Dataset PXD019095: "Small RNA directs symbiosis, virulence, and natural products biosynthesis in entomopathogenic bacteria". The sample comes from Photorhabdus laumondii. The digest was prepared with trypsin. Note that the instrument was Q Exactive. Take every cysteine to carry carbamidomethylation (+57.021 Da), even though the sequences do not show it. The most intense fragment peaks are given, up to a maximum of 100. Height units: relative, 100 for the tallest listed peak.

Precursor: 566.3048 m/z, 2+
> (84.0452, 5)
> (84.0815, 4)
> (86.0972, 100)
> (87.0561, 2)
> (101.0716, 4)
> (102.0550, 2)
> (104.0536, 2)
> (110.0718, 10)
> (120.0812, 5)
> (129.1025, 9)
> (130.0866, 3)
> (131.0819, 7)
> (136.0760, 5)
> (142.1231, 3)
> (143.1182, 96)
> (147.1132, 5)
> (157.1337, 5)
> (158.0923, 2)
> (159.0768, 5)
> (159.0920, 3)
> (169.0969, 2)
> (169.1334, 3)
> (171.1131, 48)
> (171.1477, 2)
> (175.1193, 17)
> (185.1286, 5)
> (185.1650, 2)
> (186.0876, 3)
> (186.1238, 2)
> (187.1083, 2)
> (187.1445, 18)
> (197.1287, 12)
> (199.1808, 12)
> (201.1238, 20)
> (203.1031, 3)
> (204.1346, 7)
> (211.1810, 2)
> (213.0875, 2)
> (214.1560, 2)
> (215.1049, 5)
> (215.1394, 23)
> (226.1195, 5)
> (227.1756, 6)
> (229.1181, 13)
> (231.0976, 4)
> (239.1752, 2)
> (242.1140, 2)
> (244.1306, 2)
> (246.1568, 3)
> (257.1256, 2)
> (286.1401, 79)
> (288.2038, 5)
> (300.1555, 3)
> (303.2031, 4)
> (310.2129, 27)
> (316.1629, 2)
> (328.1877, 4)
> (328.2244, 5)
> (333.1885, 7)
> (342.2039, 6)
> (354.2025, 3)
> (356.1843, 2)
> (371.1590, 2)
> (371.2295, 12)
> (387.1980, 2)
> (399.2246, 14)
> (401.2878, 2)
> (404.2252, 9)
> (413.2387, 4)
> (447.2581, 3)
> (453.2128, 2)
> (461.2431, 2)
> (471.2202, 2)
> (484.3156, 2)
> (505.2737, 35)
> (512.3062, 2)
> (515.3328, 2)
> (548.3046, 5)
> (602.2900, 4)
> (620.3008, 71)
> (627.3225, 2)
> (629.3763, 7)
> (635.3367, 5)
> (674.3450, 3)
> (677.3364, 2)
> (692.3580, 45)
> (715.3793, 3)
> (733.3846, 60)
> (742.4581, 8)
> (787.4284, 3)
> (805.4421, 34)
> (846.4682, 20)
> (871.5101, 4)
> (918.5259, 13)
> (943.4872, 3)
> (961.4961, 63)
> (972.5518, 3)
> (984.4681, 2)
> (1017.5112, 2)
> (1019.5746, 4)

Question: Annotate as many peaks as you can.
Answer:
  86.0972 imm L/I
  131.0819 internal AS-CO
  143.1182 a2
  158.0923 y1-NH3
  159.0768 internal AS
  171.1131 b2
  175.1193 y1
  187.1083 internal VD-CO
  199.1808 internal LL-CO
  201.1238 internal DL-CO
  215.1049 internal VD
  227.1756 internal LL
  229.1181 internal DL
  246.1568 y2
  286.1401 b3
  316.1629 y3-NH3
  328.1877 internal VDL
  333.1885 y3
  342.2039 internal DLL
  371.2295 a4
  387.1980 y4-NH3
  399.2246 b4
  404.2252 y4
  484.3156 a5
  505.2737 y5
  512.3062 b5
  602.2900 y6-H2O
  620.3008 y6
  715.3793 y7-H2O
  733.3846 y7
  846.4682 y8
  943.4872 y9-H2O
  961.4961 y9

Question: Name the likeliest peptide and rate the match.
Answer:
1) AVDLLDTASAR (confidence 0.99)
Further peaks fit a co-eluting peptide: LTILGSTGSVGK, charge 2, m/z 566.83; its peaks: y1 147.1132, y2 204.1346, b2 215.1394, y3 303.2031, b3 328.2244, y5 447.2581, y6 548.3046, y7 635.3367, y8 692.3580, y9 805.4421, y10 918.5259, y11 1019.5746